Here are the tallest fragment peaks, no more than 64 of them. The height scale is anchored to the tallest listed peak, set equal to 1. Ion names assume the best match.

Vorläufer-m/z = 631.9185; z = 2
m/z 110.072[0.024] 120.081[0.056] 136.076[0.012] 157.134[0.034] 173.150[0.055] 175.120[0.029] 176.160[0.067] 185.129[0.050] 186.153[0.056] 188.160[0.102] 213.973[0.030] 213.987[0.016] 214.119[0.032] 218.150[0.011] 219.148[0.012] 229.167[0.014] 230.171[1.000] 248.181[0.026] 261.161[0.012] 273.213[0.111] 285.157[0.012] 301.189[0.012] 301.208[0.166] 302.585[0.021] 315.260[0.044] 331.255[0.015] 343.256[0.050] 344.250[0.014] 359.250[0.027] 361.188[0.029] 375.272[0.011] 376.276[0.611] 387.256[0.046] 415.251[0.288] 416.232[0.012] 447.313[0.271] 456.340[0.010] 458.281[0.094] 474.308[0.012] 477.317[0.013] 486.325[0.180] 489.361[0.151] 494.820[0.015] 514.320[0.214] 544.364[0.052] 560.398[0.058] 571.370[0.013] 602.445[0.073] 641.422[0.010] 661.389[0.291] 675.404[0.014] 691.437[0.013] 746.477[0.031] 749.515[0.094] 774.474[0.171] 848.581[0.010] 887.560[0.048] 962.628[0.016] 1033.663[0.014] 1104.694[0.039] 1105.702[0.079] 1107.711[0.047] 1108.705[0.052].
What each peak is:
120.08	imm. F
214.12	int(NV)
230.17	cleaved tag
261.16	int(FL)
273.21	a1
301.21	b1
359.25	y1-NH3
361.19	int(NVF)
376.28	y1
387.26	a2
415.25	b2
486.33	a3
489.36	y2
514.32	b3
602.45	y3
661.39	b4
746.48	a5
749.52	y4
774.47	b5
848.58	y5
887.56	b6
962.63	y6
Rank 1: (tmt)-ANVFLLK(tmt) [0.99]
Calculated mass: 1261.8164 Da
Error: +4.8 ppm
Matched intensity: 70%
Bond coverage: 6 of 6
Source protein: Rab-interacting lysosomal protein (Rilp, Q5ND29)
Organism: Mus musculus
Order not shown by the fragments: none

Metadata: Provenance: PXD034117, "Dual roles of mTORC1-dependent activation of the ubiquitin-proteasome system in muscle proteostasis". The biological source of the sample is Mus musculus. The sample: material: skeletal muscle. The protein sample was treated with trypsin for digestion. Spectrometer: Q Exactive HF.